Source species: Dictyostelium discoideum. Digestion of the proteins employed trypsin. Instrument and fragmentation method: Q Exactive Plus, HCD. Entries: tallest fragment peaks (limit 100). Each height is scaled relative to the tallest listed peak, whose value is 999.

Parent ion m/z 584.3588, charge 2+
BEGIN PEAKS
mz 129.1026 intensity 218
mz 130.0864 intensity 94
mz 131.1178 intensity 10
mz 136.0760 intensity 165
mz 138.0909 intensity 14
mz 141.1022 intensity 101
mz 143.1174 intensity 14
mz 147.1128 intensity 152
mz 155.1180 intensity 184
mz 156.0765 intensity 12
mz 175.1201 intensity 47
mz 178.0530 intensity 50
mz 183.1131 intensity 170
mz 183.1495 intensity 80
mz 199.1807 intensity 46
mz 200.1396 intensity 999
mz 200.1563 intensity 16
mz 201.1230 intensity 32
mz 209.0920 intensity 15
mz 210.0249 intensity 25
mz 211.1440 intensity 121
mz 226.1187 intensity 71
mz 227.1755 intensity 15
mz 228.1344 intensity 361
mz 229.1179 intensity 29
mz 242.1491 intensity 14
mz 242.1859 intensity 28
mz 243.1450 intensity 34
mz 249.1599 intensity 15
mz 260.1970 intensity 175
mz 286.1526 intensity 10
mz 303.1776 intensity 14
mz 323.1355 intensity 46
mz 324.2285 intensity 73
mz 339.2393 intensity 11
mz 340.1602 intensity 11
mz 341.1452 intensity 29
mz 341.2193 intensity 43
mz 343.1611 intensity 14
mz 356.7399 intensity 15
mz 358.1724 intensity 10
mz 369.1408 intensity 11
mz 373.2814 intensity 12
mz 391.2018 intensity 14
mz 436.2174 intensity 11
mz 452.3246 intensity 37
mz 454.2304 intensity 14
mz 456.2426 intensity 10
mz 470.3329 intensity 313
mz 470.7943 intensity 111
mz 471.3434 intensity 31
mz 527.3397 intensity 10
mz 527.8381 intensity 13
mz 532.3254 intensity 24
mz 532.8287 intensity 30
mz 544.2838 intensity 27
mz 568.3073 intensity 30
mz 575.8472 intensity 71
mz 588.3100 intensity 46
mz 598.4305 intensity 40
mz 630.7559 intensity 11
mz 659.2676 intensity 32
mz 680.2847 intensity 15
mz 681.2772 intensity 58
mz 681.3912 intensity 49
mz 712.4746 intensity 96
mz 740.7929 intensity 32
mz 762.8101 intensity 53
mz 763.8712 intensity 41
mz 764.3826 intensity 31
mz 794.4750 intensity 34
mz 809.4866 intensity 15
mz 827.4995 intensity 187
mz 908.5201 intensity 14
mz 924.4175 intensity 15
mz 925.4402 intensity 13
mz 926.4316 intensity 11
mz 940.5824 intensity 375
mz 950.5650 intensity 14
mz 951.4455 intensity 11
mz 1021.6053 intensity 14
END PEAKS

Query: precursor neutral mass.
Mass (neutral) 1166.703 Da, computed as (m/z − 1.00728) × 2.

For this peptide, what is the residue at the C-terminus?
It is lysine (K).

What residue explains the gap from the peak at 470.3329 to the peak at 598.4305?
The observed gap, 128.0976, agrees with the residue mass of lysine (K), 128.0950.

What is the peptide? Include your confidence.
NILDNKPILK
Confidence in the match: high
Other contenders: none in contention

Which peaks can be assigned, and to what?
a2 200.1396
y8 940.5824
b2 228.1344
y4 470.3329
y1-H2O 129.1026
y7 827.4995
y2 260.1970
y1 147.1128
int PI 211.1440
y8^2 470.7943
y6 712.4746
y1-NH3 130.0864
int PI-CO 183.1495
int PIL 324.2285
precursor-NH3^2 575.8472
int IL-CO 199.1807
b3 341.2193
y5 598.4305
y4-H2O 452.3246
int NK 243.1450
int LD-CO 201.1230
int LD 229.1179
y2-H2O 242.1859
y7-H2O 809.4866
y6^2 356.7399
int IL 227.1755
b9 1021.6053
b8 908.5201
int LDN 343.1611
y9^2 isotope 527.8381
y3 373.2814
int KPI 339.2393
b4 456.2426
y9^2 527.3397
int DNK 358.1724

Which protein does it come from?
Nuclear pore complex protein DDB_G0274915 (DDB_G0274915, Q555D2), residues 188 to 197.

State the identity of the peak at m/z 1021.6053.
m/z 1021.6053: b9, the first 9 residues (NILDNKPIL), charge 1+.